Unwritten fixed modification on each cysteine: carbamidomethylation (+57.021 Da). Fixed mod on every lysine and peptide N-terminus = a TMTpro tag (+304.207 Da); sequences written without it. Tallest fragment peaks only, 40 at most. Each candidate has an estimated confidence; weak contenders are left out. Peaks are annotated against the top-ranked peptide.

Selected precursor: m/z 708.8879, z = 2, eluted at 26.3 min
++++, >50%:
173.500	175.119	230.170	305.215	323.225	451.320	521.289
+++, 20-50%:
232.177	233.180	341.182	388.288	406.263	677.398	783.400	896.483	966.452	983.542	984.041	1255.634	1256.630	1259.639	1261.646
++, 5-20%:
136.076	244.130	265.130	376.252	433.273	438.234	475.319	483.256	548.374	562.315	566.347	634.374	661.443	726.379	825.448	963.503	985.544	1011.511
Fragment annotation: {"305.22": "cleaved tag", "406.26": "b1", "451.32": "y1", "521.29": "b2", "566.35": "y2", "634.37": "b3", "726.38": "y3", "783.40": "y4", "896.48": "y5", "966.45": "b6", "1011.51": "y6"}
Potential peptides:
* TDLGCDK | 99%
Modifications: only the fixed ones | Formula: C47[13C]14H103N11[15N]4O20S | Bond coverage: 6 of 6 | Source protein: RAS p21 protein activator 4 (Rasa4, D3ZQH9) | Protein positions: 766-772 | Precursor neutral mass: 1415.761 Da | Residues whose order the peaks leave open: none

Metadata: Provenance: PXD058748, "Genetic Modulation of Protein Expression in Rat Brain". The specimen is from Rattus norvegicus. The sample: material: whole brain. enzyme=trypsin. Note that the data were acquired on Orbitrap Fusion with HCD fragmentation.